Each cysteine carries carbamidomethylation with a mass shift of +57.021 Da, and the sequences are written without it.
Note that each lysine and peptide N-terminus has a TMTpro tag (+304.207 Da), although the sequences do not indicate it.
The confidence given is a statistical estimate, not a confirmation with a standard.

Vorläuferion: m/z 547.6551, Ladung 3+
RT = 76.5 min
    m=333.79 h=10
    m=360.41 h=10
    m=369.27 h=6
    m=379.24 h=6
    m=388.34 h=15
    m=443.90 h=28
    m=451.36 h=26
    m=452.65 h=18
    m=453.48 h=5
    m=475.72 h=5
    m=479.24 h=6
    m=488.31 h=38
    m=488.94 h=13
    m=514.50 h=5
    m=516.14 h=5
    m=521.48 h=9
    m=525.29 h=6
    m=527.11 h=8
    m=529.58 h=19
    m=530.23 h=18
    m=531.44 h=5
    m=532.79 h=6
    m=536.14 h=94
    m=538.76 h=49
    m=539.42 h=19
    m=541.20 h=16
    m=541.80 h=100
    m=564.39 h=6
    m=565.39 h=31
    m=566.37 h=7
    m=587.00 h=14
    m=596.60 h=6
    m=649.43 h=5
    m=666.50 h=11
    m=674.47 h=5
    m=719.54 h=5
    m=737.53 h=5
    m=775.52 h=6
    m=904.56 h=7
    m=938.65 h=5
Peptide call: IQQTEATNK - 99%
PTMs: only the fixed ones
Calculated mass: 1639.9390 Da
Mass error: +2.7 ppm
Matched intensity: 60%
Cleavages seen: 6 of 8
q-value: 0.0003
Organism: Homo sapiens
Neutral mass: 1639.943 Da
Order taken from the database: I1-Q3
Fragment matches: {"y3(2+)": 333.79, "y4-H2O(2+)": 360.41, "y4(2+)": 369.27, "b4-H2O(2+)": 379.24, "b4(2+)": 388.34, "b5-H2O(2+)": 443.90, "y1": 451.36, "b5(2+)": 452.65, "b6(2+)": 488.31, "b7(2+)": 538.76, "p-H2O(3+)": 541.80, "y2": 565.39, "y2 iso1": 566.37, "b8-H2O(2+)": 587.00, "y3-NH3": 649.43, "y3": 666.50, "b3": 674.47, "y4": 737.53, "b4": 775.52, "b5": 904.56}

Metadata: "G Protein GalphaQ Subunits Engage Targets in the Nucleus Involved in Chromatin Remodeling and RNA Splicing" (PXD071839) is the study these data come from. The biological material was derived from Homo sapiens. Experimental condition: strain: HEK293A; material: cells; extract: streptavidin pulldown of biotinylated proteins; multiplexed conditions: Galphaq(Q209L)-TurboID, Galphaq(wild type)-TurboID, TurboID-CaaX control. Proteolysis was carried out with trypsin. Recorded with CID fragmentation (instrument: Orbitrap Fusion). Low-resolution MS/MS; allow 0.5 m/z on fragment masses.